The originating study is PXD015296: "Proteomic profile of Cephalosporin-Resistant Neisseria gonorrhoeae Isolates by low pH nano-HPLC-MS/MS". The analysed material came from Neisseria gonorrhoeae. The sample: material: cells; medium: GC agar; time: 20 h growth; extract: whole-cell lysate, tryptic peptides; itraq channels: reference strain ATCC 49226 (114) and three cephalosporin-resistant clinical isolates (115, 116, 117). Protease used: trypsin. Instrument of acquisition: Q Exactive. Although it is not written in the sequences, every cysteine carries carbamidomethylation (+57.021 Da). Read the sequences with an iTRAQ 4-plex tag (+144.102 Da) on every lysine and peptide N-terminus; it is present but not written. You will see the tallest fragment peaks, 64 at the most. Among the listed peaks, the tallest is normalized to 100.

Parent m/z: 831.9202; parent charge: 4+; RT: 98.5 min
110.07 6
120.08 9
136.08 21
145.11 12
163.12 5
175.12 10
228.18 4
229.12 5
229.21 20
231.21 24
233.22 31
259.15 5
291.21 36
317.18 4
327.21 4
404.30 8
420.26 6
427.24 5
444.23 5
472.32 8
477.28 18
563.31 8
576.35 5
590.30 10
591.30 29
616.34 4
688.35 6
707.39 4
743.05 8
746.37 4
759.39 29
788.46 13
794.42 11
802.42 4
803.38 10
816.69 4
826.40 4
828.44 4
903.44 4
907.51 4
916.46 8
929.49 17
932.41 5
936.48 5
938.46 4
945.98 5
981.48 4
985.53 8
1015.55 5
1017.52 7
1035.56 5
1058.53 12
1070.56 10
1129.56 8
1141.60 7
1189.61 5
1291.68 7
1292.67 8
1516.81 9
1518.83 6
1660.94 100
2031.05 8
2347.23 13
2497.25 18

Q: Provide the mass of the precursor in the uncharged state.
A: It comes to 3323.652 Da, via (m/z − 1.00728) × 4.

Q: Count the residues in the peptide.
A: The peptide has 28 residues.

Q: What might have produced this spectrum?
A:
#1 QGNFPAAVEAYAAIEQQNHAYLSMVGEK: firm

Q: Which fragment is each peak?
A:
| m/z | ion |
|---|---|
| 291.21 | y1 |
| 420.26 | y2 |
| 477.28 | y3 |
| 576.35 | y4 |
| 707.39 | y5 |
| 794.42 | y6 |
| 907.51 | y7 |
| 1070.56 | y8 |
| 1141.60 | y9 |
| 945.98 | y15++ |
| 981.48 | y16++ |
| 444.23 | b3 |
| 591.30 | b4 |
| 688.35 | b5 |
| 759.39 | b6 |
| 929.49 | b8 |
| 1058.53 | b9 |
| 1129.56 | b10 |
| 563.31 | a4 |
| 110.07 | Imm-H |
| 120.08 | Imm-F |
| 136.08 | Imm-Y |
| 145.11 | tag ion |

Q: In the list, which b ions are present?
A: b3, b4, b5, b6, b8, b9 and b10.

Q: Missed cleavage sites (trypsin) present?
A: The peptide contains none.

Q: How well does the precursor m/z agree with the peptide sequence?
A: Referenced to the computed m/z of 831.9195, the error is +0.9 ppm.